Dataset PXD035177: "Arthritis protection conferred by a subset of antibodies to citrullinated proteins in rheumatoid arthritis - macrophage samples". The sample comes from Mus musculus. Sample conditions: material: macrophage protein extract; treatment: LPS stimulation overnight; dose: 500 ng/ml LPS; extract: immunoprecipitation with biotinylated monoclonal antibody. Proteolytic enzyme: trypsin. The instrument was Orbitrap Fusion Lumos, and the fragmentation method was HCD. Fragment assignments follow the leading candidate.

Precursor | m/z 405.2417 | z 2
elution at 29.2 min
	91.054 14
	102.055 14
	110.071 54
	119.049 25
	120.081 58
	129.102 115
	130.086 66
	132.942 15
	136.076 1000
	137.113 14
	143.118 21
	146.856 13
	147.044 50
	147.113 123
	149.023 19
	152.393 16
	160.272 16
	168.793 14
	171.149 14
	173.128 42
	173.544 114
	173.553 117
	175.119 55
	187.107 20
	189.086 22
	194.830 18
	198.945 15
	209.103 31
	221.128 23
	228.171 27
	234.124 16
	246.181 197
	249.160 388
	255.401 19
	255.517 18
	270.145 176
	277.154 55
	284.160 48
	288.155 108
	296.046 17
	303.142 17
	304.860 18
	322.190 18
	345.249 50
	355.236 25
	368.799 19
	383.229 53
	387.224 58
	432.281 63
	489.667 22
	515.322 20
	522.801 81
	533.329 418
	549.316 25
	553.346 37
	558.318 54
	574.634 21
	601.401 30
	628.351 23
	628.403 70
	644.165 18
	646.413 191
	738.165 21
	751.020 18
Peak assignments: 147.113 y1 | 246.181 y2 | 345.249 y3 | 432.281 y4 | 533.329 y5 | 646.413 y6 | 277.154 b2 | 129.102 y1-H2O | 130.086 y1-NH3 | 228.171 y2-H2O | 515.322 y5-H2O | 628.403 y6-H2O | 249.160 a2 | 187.107 internal-SV | 189.086 internal-TS | 270.145 internal-TSV-H2O | 288.155 internal-TSV | 387.224 internal-TSVV | 136.076 immonium Y
Proposed sequence: YLTSVVK
Match confidence: 99%
Calculated monoisotopic mass: 808.4695 Da | Precursor mass error: -0.7 ppm | Bond coverage: 6 of 6 | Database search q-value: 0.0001 | Protein: Cytochrome b-245 light chain (Cyba, Q61462) | Order not shown by the fragments: none